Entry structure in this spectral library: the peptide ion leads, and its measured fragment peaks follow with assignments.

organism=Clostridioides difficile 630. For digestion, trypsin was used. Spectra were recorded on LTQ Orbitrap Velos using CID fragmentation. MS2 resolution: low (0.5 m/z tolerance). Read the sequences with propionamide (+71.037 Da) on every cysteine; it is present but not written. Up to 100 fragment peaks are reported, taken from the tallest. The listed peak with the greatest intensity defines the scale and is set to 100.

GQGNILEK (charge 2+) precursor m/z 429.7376
```
- 147.06 | 2
- 152.00 | 1
- 169.06 | 3 [b2-NH3+]
- 186.07 | 7 [b2+]
- 199.11 | 2
- 209.09 | 1
- 276.22 | 2
- 313.24 | 2
- 314.20 | 1
- 318.93 | 5
- 330.38 | 2
- 341.07 | 100
- 342.05 | 21
- 343.40 | 1
- 357.20 | 1
- 359.06 | 2
- 360.15 | 1
- 385.29 | 1
- 386.35 | 1
- 389.30 | 2 [y3+]
- 396.62 | 2
- 397.43 | 1
- 401.36 | 1
- 403.75 | 2
- 407.51 | 1
- 411.34 | 7
- 412.29 | 30
- 413.26 | 1
- 420.13 | 8
- 421.14 | 49 [prec-H2O++]
- 453.25 | 1
- 566.43 | 1
- 583.36 | 1
- 616.43 | 2
- 627.44 | 2
- 659.40 | 3
- 660.43 | 1
- 673.44 | 38 [y6+]
- 674.44 | 2 [y6+ M+1]
- 686.38 | 1
- 695.35 | 1
- 712.45 | 2 [b7+]
```
Confidence in the match: 0.99

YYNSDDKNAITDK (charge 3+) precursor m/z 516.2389
```
- 299.11 | 21 [a2+]
- 300.12 | 3
- 327.13 | 8 [b2+]
- 328.17 | 1
- 363.22 | 4 [y3+]
- 395.45 | 2
- 441.21 | 2
- 452.93 | 17 [y8++]
- 476.33 | 5 [y4+]
- 477.38 | 1 [y4+ M+1]
- 483.36 | 5
- 484.33 | 1
- 498.42 | 1
- 500.97 | 1
- 501.86 | 1
- 504.65 | 3
- 505.43 | 1
- 506.62 | 3
- 507.49 | 2
- 527.75 | 1
- 536.48 | 1
- 547.40 | 2 [y5+]
- 553.97 | 10 [y10++]
- 554.82 | 1
- 593.02 | 2
- 602.19 | 10 [y11-H2O++ or y11-NH3++]
- 602.89 | 4
- 610.99 | 100 [y11++]
- 611.80 | 10
- 625.36 | 1
- 643.31 | 6
- 644.27 | 1
- 661.33 | 2 [y6+]
- 662.39 | 1 [y6+ M+1]
- 683.67 | 3
- 684.41 | 1
- 692.54 | 29 [y12++]
- 693.35 | 3
- 697.73 | 1
- 701.05 | 1
- 758.32 | 1 [b6+]
- 886.28 | 1
```
Confidence in the match: 0.99